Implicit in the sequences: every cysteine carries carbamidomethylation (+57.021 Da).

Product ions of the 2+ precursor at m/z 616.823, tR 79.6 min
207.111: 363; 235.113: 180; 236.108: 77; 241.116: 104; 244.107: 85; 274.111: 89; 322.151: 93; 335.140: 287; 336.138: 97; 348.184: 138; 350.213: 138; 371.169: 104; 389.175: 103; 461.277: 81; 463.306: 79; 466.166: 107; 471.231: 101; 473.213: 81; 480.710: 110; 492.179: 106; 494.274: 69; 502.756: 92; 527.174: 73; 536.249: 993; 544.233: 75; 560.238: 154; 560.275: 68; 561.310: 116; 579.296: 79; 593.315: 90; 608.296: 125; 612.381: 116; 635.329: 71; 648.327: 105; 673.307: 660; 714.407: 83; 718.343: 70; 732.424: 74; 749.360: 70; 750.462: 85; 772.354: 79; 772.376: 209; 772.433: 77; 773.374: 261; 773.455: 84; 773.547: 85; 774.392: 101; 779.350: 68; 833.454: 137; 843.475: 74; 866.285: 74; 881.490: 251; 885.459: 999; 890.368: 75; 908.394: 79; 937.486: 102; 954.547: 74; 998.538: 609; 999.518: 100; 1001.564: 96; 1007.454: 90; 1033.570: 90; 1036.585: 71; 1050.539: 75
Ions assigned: 536.249 y4+, 673.307 y5+, 772.376 y6+, 885.459 y7+, 998.538 y8+, 461.277 b4+, 881.490 b8+, 207.111 a2+, 322.151 int(HPS), 371.169 int(PSW)
Match: SFIIVHPSWF
Confidence: 99%
Next best: none in contention
Monoisotopic mass: 1231.6390 Da
Species: Homo sapiens
Cleavage: one end was not made by the enzyme
Residues the ladder does not order: S1-F2, P7-S8, W9-F10

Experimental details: The sample was obtained from Homo sapiens. The sample: material: esophagogastric junction tissue. The peptides come from proteins digested with trypsin. The mass spectrometer was autoflex.